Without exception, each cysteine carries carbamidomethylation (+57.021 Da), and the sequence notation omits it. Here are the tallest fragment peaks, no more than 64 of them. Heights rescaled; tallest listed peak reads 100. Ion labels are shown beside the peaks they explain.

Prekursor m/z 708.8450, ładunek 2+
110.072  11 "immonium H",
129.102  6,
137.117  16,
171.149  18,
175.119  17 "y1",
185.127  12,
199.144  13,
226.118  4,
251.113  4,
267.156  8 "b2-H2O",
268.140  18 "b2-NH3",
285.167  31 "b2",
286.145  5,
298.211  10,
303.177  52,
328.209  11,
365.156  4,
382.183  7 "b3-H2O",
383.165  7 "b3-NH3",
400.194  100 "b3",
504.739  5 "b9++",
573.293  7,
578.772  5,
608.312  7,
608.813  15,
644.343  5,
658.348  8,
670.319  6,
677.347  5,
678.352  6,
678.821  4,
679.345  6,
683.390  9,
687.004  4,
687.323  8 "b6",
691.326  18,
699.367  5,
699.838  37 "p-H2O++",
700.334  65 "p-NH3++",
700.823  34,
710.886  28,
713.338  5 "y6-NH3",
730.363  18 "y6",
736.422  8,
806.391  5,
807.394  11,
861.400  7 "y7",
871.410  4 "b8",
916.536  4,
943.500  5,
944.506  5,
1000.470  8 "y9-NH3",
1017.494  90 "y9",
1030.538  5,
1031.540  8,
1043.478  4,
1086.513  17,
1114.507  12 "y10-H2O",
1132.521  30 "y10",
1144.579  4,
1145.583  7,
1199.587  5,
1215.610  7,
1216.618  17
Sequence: QRN(deam)GVMPSHFSR, probability 99%
Modifications: deamidation on N3
Theoretical neutral mass: 1415.6728 Da
Precursor error: +1.9 ppm
Explained intensity: 53%
Precursor neutral mass: 1415.675 Da
Order not fixed by the main ion series: Q1-R2, G4-V5, P7-S8, F10-S11

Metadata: Species of origin: Homo sapiens. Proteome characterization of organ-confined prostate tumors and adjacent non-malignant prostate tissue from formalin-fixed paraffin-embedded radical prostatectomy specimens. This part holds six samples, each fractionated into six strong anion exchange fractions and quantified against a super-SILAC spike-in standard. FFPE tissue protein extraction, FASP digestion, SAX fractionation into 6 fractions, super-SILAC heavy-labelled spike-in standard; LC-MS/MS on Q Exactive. Conditions of this sample: material: prostate tissue, FFPE radical prostatectomy; extract: whole cell protein extract, FASP digest; method: super-SILAC spike-in, SAX fractionation, Q Exactive. Cleaved with trypsin. Dissociation method: HCD.